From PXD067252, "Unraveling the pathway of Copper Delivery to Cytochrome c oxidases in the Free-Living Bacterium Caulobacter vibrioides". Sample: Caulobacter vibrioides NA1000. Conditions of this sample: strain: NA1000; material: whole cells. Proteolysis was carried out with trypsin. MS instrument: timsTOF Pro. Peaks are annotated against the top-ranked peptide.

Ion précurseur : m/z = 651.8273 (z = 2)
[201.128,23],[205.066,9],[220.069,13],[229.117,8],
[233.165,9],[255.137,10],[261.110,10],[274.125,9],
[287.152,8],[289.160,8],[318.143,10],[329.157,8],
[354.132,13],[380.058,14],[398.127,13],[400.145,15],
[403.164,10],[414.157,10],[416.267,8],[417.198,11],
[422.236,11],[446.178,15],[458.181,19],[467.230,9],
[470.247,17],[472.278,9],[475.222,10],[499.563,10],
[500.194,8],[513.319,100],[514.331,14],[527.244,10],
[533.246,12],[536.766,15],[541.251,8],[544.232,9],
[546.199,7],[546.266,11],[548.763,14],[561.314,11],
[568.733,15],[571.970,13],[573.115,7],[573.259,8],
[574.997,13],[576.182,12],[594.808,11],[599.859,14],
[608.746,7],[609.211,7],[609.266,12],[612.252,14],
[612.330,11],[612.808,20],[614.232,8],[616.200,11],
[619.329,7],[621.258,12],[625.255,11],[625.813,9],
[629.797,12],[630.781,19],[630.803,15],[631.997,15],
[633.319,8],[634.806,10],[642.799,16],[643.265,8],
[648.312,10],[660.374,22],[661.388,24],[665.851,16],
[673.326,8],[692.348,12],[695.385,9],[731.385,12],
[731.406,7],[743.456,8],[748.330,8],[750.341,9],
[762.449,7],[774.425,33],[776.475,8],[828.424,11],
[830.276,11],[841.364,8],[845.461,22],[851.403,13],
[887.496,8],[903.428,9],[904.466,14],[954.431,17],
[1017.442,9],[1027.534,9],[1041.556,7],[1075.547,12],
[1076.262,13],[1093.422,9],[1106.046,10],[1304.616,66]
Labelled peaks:
ion	m/z
y_4	513.32
y_6	774.43
y_7	845.46
y_5	660.37
b_4	458.18
y_7-NH3	828.42
b_6-H2O	625.26
y_3	416.27
b_6	643.27
b_2	229.12
Sequence: DLNDANFPQLR (prob. 99%)
Modified residues: none; Monoisotopic mass: 1301.6364 Da; Precursor error: +2.8 ppm; Share of listed intensity explained: 18%; Bonds covered: 6 of 10; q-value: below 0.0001; Species: Caulobacter vibrioides; Precursor neutral mass: 1301.640 Da; Residues the ladder does not order: D1-L2, N3-D4, Q9-R11